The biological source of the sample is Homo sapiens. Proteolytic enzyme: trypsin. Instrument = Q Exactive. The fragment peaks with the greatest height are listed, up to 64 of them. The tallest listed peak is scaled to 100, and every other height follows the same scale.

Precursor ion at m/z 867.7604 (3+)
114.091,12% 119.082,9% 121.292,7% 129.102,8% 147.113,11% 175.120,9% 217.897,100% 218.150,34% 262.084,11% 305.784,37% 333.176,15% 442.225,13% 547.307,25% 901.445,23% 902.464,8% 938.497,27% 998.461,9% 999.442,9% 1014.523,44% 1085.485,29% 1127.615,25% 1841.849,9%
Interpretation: [Carbamidomethyl]-GMTRPLSTLISSSQSC[Carbamidomethyl]QYTLDAK [30%]
Fragment assignments:
147.11 y1
218.15 y2
333.18 y3
547.31 y5
998.46 y8
1085.49 y9
901.45 b8
1014.52 b9
1127.62 b10
129.10 y1-H2O
442.23 b8-H2O 2+